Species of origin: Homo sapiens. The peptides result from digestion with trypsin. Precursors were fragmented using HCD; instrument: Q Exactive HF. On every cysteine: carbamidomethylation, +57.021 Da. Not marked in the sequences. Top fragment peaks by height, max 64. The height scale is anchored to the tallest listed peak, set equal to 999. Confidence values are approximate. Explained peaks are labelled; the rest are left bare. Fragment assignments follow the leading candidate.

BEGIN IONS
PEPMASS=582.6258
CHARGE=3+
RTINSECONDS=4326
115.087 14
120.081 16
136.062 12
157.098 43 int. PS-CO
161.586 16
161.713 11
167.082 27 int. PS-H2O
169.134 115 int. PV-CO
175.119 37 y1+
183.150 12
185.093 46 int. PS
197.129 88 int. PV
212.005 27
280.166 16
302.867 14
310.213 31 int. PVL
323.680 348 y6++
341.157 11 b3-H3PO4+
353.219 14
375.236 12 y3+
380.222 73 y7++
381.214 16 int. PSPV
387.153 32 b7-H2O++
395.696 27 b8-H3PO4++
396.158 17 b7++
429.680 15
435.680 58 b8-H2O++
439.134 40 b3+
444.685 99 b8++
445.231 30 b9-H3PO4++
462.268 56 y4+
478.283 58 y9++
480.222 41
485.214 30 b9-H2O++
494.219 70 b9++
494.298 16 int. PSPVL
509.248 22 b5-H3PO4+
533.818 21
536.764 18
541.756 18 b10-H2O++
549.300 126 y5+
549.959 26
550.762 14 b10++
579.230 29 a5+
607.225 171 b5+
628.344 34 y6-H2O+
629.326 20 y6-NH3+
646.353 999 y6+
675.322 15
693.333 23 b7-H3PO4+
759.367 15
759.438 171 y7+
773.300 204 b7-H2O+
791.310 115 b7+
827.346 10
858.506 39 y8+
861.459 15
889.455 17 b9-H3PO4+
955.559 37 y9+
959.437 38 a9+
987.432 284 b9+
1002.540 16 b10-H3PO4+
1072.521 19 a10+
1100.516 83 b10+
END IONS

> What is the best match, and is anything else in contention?
DRS[Phospho]PAPSPVLPSSSLR - secure, 99%

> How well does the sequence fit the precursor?
Calc. m/z 582.6242, error +2.7 ppm.